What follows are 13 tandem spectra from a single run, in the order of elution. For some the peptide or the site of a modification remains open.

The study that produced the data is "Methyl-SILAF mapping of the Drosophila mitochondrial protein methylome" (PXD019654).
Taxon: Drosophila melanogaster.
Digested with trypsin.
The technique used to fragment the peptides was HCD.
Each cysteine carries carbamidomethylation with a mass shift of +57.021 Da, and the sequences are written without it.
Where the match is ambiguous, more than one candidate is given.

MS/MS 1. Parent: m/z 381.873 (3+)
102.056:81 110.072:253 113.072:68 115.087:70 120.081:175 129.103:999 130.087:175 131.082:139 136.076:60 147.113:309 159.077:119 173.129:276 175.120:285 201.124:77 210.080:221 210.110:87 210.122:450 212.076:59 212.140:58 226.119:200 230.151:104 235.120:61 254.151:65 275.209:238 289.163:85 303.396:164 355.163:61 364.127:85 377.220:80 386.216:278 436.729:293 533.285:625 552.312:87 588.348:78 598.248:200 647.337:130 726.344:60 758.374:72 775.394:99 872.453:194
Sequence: ASLPQEQDKK
ID confidence: confident, 99%
Competing matches: n/a
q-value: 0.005; Specificity: one end was not made by the enzyme
Marked peaks:
- imm E, 102.056
- y_1-H2O, 129.103
- y_1-NH3, 130.087
- a_2, 131.082
- y_1, 147.113
- b_2, 159.077
- b_3-H2O, 254.151
- y_2, 275.209
- int(PQE), 355.163
- y_7++, 436.729
- int(PQEQD), 598.248
- y_5, 647.337
- int(PQEQDK), 726.344
- y_6-NH3, 758.374
- y_6, 775.394
- y_7, 872.453

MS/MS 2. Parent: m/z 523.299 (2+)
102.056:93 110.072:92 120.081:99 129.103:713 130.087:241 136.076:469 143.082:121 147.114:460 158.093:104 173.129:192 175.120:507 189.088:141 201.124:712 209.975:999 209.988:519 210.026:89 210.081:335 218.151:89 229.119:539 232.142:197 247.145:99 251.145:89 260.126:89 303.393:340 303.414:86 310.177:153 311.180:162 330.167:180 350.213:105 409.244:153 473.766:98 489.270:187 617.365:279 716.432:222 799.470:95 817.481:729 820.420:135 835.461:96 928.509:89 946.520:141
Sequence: VETVKDNLK
ID confidence: confident, 99%
Competing matches: n/a
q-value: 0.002; Specificity: one end was not made by the enzyme
Marked peaks:
- imm E, 102.056
- y_1-H2O, 129.103
- y_1-NH3, 130.087
- y_1, 147.114
- a_2, 201.124
- b_2, 229.119
- b_3, 330.167
- y_7++, 409.244
- y_8++, 473.766
- y_4, 489.270
- y_5, 617.365
- y_6, 716.432
- y_7-H2O, 799.470
- y_7, 817.481
- y_8-H2O, 928.509
- y_8, 946.520

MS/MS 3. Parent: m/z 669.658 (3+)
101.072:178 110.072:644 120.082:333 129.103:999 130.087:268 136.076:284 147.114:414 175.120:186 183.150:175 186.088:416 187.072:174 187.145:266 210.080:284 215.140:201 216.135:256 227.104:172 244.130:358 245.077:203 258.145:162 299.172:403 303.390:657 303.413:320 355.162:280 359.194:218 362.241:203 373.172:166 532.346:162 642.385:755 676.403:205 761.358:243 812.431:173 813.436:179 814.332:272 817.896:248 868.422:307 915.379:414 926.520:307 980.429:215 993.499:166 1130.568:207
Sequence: N(deam)GVTLFDEHSNEMGISKK
ID confidence: probable, 85%
Competing matches: n/a
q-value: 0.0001
Marked peaks:
- imm H, 110.072
- imm F, 120.082
- y_1-H2O, 129.103
- y_1-NH3, 130.087
- y_1, 147.114
- a_3, 244.130
- int(GVT), 258.145
- b_4-H2O, 355.162
- y_3, 362.241
- b_4, 373.172
- y_5, 532.346
- y_13++, 761.358
- y_14++, 817.896
- y_15++, 868.422
- y_9, 993.499
- y_10, 1130.568

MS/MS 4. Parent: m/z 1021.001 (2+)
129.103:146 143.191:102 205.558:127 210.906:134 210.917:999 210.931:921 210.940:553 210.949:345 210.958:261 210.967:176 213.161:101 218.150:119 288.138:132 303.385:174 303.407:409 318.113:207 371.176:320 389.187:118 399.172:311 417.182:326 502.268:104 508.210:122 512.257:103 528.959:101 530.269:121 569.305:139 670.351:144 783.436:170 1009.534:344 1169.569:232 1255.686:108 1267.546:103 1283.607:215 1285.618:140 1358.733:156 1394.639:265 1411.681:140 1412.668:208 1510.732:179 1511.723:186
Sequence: EMGVLVQNCPELTHDVAK via the M+1 peak
ID confidence: confident, 98%
Competing matches: n/a
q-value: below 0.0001
Marked peaks:
- y_1-H2O, 129.103
- y_2, 218.150
- int(MGV), 288.138
- b_3, 318.113
- a_4, 389.187
- b_4-H2O, 399.172
- b_4, 417.182
- a_5, 502.268
- b_5-H2O, 512.257
- b_5, 530.269
- y_5, 569.305
- y_6, 670.351
- y_7, 783.436
- y_9, 1009.534
- y_10, 1169.569
- y_11, 1283.607
- y_12-NH3, 1394.639
- y_12, 1411.681
- y_13, 1510.732
- y_13 isotope, 1511.723

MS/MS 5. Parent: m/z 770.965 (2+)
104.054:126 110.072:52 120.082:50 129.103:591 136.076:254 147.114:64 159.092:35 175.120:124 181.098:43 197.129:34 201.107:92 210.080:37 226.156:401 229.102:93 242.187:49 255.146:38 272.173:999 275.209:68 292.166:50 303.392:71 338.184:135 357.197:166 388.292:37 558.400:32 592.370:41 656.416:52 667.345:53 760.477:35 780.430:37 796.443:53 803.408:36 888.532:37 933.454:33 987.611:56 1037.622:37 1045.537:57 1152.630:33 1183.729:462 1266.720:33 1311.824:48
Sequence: MPKPVVQAMGILKK via the M+1 peak
ID confidence: confident, 99%
Competing matches: n/a
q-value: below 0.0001
Marked peaks:
- imm M, 104.054
- y_1-H2O, 129.103
- y_1, 147.114
- a_2, 201.107
- b_2, 229.102
- y_2, 275.209
- b_3, 357.197
- y_3, 388.292
- y_5, 558.400
- y_11++, 592.370
- y_12++, 656.416
- y_7, 760.477
- y_8, 888.532
- y_9, 987.611
- b_11, 1152.630
- y_11, 1183.729
- y_12, 1311.824

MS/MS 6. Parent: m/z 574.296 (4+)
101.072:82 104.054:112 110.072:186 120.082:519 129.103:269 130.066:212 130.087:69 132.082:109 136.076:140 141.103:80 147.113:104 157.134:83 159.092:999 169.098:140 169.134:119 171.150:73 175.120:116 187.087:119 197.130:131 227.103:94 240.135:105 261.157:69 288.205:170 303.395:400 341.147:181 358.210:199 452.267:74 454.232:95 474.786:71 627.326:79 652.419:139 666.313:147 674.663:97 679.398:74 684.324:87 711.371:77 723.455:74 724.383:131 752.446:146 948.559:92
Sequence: ETPENLWPAAAYNVNHHLSK via the M+3 peak
ID confidence: possible, 60%
Competing matches: n/a
Marked peaks:
- imm H, 110.072
- y_1-H2O, 129.103
- y_1-NH3, 130.087
- imm Y, 136.076
- y_1, 147.113
- imm W, 159.092
- int(PAA), 240.135
- int(PEN), 341.147
- int(PENL), 454.232
- y_11++, 627.326
- b_6-H2O, 666.313
- b_6, 684.324
- y_13++, 711.371

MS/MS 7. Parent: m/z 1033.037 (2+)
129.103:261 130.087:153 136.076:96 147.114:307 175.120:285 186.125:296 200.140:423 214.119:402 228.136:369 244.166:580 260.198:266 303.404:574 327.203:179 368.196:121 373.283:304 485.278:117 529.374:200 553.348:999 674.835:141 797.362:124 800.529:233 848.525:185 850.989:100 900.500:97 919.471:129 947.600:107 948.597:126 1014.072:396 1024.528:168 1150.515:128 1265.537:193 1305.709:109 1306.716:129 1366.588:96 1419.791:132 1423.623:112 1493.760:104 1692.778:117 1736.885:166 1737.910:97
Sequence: NITGVSNNGGVDDTGLGVLIK plus a sodium ion in place of a proton (+21.982 Da), site not determined
ID confidence: probable, 90%
Competing matches: n/a
Marked peaks:
- y_1-H2O, 129.103
- y_1-NH3, 130.087
- y_1, 147.114
- a_2, 200.140
- int(GGV), 214.119
- b_2, 228.136
- y_2, 260.198
- int(GLGV), 327.203
- b_4-H2O, 368.196
- y_3, 373.283
- b_5, 485.278
- y_5, 529.374
- y_8, 800.529
- y_19++, 919.471
- precursor-NH3++, 1024.528
- b_12, 1150.515
- b_13, 1265.537
- b_14, 1366.588
- b_15, 1423.623
- y_15, 1493.760
- b_18, 1692.778
- y_18, 1736.885

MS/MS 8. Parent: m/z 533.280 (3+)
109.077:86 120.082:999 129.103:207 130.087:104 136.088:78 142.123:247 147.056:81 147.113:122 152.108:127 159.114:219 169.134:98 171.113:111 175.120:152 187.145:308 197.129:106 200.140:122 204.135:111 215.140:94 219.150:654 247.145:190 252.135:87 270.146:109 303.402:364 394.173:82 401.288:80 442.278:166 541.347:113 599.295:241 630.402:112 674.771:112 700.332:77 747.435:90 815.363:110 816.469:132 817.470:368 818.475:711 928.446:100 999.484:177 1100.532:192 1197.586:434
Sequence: LTSVPTALDMELTGK with a sodium ion in place of a proton (+21.982 Da) (unlocalised)
ID confidence: probable, 90%
Competing matches: n/a
Marked peaks:
- y_1-H2O, 129.103
- y_1-NH3, 130.087
- y_1, 147.113
- a_2, 187.145
- b_2-H2O, 197.129
- y_2, 204.135
- b_2, 215.140
- int(PTA-H2O), 252.135
- int(PTA), 270.146
- y_11++, 599.295
- y_6, 700.332
- y_7, 815.363
- y_8, 928.446
- y_9, 999.484
- y_10, 1100.532
- y_11, 1197.586

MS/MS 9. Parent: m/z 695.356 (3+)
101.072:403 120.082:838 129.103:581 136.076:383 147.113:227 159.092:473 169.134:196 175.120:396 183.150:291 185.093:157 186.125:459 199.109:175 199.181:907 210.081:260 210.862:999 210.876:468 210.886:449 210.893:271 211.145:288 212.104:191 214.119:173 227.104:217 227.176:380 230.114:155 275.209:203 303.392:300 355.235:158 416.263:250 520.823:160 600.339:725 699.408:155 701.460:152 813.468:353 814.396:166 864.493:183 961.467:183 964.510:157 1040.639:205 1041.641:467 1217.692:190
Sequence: KENVDDIFVCYVPENLK via the M+2 peak
ID confidence: probable, 85%
Competing matches: n/a
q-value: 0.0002
Marked peaks:
- imm F, 120.082
- y_1-H2O, 129.103
- imm Y, 136.076
- y_1, 147.113
- y_5, 600.339
- y_6, 699.408
- b_7, 814.396
- b_8, 961.467

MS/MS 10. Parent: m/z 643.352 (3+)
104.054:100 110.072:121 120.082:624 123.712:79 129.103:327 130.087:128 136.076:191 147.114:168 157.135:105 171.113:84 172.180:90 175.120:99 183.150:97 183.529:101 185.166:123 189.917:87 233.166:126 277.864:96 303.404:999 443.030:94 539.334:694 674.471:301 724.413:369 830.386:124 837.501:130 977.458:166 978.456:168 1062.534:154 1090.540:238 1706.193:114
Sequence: DALRQDMFLLGQPGPLR via the M+1 peak
ID confidence: probable, 90%
Competing matches: n/a
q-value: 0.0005
Marked peaks:
- imm M, 104.054
- imm F, 120.082
- int(LG), 171.113
- y_1, 175.120
- y_5, 539.334
- y_7, 724.413
- b_7, 830.386
- y_8, 837.501
- b_8, 977.458
- b_8 isotope, 978.456
- b_9, 1090.540

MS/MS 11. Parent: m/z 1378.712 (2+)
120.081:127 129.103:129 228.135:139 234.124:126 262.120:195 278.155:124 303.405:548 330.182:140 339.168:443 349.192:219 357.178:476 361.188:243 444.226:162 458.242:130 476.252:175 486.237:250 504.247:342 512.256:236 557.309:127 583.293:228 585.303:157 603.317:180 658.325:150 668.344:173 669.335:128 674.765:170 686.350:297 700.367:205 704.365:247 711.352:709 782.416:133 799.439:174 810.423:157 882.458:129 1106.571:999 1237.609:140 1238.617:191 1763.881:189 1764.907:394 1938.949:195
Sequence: ELNFVTISSPLSTQMPQAVGAAYAMK via the M+2 peak
ID confidence: confident, 99%
Competing matches: n/a
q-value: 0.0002
Marked peaks:
- imm F, 120.081
- y_1-H2O, 129.103
- int(LN), 228.135
- int(NF-CO), 234.124
- int(NF), 262.120
- y_2, 278.155
- b_3-H2O, 339.168
- y_3, 349.192
- b_3, 357.178
- int(NFV), 361.188
- a_4, 476.252
- b_4-H2O, 486.237
- b_4, 504.247
- y_4, 512.256
- y_5, 583.293
- b_5-H2O, 585.303
- b_5, 603.317
- int(PLSTQM), 658.325
- b_6-H2O, 686.350
- b_6, 704.365
- y_7, 711.352
- b_7-H2O, 799.439
- y_8, 810.423
- y_11, 1106.571
- y_12, 1237.609
- y_12 isotope, 1238.617
- y_17, 1763.881

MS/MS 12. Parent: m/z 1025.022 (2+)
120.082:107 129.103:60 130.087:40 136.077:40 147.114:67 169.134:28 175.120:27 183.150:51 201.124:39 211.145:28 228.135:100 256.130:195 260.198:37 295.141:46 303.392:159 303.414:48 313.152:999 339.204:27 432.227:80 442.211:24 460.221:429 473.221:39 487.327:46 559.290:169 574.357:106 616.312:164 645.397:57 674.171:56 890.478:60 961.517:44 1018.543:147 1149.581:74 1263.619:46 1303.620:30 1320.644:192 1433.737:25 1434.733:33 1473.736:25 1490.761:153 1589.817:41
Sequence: (fo)-NIGFVGLGNMGANMASNLIK
ID confidence: probable, 90%
Competing matches: n/a
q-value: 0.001
Marked peaks:
- imm F, 120.082
- y_1-H2O, 129.103
- y_1-NH3, 130.087
- y_1, 147.114
- a_2, 228.135
- b_2, 256.130
- y_2, 260.198
- b_3-H2O, 295.141
- b_3, 313.152
- a_4, 432.227
- b_4-H2O, 442.211
- b_4, 460.221
- y_4, 487.327
- b_5, 559.290
- y_5, 574.357
- b_6, 616.312
- y_6, 645.397
- y_8, 890.478
- y_9, 961.517
- y_10, 1018.543
- y_11, 1149.581
- y_12, 1263.619
- y_13-NH3, 1303.620
- y_13, 1320.644
- y_14, 1433.737
- y_14 isotope, 1434.733
- y_15-NH3, 1473.736
- y_15, 1490.761
- y_16, 1589.817

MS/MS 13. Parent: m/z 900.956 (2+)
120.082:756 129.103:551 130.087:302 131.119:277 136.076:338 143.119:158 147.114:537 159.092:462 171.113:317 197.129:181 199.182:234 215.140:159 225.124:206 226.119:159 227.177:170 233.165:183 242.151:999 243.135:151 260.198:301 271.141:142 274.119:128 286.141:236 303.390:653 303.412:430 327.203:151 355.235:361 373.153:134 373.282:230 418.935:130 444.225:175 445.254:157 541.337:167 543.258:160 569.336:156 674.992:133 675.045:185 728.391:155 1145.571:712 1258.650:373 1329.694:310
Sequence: VADWALGEAMAFGSLLK + a sodium ion in place of a proton (+21.982 Da) (site open)
ID confidence: probable, 90%
Competing matches: n/a
Marked peaks:
- imm F, 120.082
- y_1-H2O, 129.103
- y_1-NH3, 130.087
- a_2, 143.119
- y_1, 147.114
- imm W, 159.092
- b_2, 171.113
- int(LL-CO), 199.182
- int(LL), 227.177
- int(ALG), 242.151
- y_2, 260.198
- b_3, 286.141
- int(ADW), 373.153
- y_3, 373.282
- b_5, 543.258
- y_11, 1145.571
- y_12, 1258.650
- y_13, 1329.694